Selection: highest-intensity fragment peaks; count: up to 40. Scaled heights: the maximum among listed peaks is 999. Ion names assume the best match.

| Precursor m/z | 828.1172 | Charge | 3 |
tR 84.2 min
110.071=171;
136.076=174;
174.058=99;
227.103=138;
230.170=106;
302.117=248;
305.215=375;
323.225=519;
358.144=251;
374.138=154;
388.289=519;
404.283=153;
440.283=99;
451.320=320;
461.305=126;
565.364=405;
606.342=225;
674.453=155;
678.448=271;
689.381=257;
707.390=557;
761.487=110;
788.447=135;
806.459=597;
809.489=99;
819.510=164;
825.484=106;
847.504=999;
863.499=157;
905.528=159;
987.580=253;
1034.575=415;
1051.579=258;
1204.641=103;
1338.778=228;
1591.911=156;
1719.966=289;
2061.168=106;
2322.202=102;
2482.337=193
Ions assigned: 174.058: b1, 302.117: b2, 305.215: whole tag, 358.144: internal PME, 374.138: internal PEM[Oxidation], 451.320: y1, 565.364: y2, 674.453: internal QLK[TMTpro], 678.448: y3, 761.487: y4-CH4SO, 819.510: a4, 825.484: y4, 847.504: b4, 987.580: y6-CH4SO, 1034.575: y12^2+, 1051.579: y6, 1204.641: b7, 2482.337: prec
Possible sequences:
1) [Acetyl]-MQLK[TMTpro]PMEINPEM[Oxidation]LNK[TMTpro], 0.99
PTMs: acetylation on the N-terminus, a TMTpro tag on K4, oxidation on M12 and a TMTpro tag on K15 | Matched intensity: 49% | Bonds covered: 10 of 14 | Source protein: Ubiquitin carboxyl-terminal hydrolase isozyme L1 (Uchl1, Q00981) | Taxon: Rattus norvegicus | Measured neutral mass: 2481.330 Da | Order not shown by the fragments: P5-E7, I8-N9, P10-E11

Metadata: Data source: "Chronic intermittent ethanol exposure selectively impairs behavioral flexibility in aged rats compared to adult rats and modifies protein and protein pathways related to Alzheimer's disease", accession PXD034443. Source species: Rattus norvegicus. Sample conditions: material: hippocampus; time: aged (70 weeks old at start); tmt mix: ethanol gavage and water gavage rats; fraction: 7. Proteolysis was carried out with trypsin. MS/MS acquired on Q Exactive HF.